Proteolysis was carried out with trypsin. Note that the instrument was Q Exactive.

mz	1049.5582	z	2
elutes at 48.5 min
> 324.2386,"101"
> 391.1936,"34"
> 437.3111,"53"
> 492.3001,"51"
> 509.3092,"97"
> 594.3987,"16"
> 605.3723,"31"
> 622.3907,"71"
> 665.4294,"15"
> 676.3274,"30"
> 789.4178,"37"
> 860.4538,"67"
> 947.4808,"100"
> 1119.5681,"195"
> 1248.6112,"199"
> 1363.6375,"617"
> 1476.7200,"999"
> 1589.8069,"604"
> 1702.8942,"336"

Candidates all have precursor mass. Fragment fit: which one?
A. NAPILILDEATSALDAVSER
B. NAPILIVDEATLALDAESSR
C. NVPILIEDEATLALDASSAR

A (NAPILILDEATSALDAVSER).

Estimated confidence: 0.99
Fragment assignments: 1476.7200 [y14], 1363.6375 [y13], 1589.8069 [y15], 1702.8942 [y16], 1248.6112 [y12], 1119.5681 [y11], 947.4808 [y9], 509.3092 [b5], 622.3907 [b6], 860.4538 [y8], 437.3111 [internal PILI], 789.4178 [y7], 391.1936 [y3], 605.3723 [b6-17], 676.3274 [y6], 594.3987 [a6], 665.4294 [internal PILILD]